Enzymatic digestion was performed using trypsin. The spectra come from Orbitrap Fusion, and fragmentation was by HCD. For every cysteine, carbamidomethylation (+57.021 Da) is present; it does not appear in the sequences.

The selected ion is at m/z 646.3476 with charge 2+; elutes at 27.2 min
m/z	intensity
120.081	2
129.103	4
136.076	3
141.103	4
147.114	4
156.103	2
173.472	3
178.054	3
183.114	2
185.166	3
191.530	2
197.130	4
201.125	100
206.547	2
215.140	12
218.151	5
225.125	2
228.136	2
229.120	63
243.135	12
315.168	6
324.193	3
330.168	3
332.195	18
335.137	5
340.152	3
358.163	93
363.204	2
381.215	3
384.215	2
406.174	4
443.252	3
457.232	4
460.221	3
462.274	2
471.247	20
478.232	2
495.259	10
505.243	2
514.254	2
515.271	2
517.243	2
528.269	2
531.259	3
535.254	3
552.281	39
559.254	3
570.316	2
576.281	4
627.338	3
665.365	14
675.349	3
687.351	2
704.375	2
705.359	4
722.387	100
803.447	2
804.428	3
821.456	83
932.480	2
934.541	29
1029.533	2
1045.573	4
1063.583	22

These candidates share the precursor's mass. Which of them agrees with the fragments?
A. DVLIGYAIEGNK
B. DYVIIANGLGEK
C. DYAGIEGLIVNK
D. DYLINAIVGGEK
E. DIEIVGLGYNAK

(E)
In terms of matched b and y ions, the counts are 1 for A, 1 for B, 2 for C, 1 for D and 15 for E.

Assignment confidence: 99%
Peak annotations:
ion	m/z
y1-H2O	129.10
imm Y	136.08
y1	147.11
a2	201.13
internal IE-CO	215.14
y2	218.15
internal IE-H2O	225.13
internal GLG	228.14
b2	229.12
internal IE	243.14
y3-NH3	315.17
a3	330.17
y3	332.20
internal GYN	335.14
b3-H2O	340.15
b3	358.16
internal GYNA	406.17
a4	443.25
b4	471.25
y4-NH3	478.23
y4	495.26
y5-NH3	535.25
y5	552.28
b5	570.32
b6	627.34
y6	665.37
y7-NH3	705.36
y7	722.39
y8-NH3	804.43
y8	821.46
y9	934.54
y10-H2O	1045.57
y10	1063.58